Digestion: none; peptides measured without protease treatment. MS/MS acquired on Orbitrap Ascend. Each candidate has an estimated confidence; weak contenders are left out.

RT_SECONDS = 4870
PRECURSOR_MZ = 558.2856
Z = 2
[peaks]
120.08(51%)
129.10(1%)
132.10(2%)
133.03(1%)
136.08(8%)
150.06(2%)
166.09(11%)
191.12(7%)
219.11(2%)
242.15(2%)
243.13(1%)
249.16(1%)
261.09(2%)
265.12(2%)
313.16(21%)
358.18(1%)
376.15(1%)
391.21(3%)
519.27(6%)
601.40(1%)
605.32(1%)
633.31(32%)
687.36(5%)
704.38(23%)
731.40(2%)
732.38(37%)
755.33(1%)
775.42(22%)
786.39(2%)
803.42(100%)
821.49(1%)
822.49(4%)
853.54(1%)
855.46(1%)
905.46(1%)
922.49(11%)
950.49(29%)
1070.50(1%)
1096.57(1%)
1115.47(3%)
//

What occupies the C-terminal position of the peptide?
Phenylalanine, i.e. F.

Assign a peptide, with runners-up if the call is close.
RYAQNVAFF
Confidence: confident

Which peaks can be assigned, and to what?
ion	m/z
b7	803.42
imm F	120.08
b6	732.38
b5	633.31
b8	950.49
a6	704.38
a7	775.42
y2	313.16
a8	922.49
y1	166.09
imm Y	136.08
internal-AF-CO	191.12
b4	519.27
b3	391.21
internal-AF	219.11
b7-NH3	786.39
a5	605.32
b6-NH3++	358.18

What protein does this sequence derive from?
Zinc finger protein 32 (ZNF32, P17041), residues 15 to 23.

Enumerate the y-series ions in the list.
y1 and y2.

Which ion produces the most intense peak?
You are looking at b7 at m/z 803.42, which corresponds to the first 7 residues (RYAQNVA), charge 1+.

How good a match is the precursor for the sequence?
The calculated m/z is 558.2853, so the error is +0.6 ppm.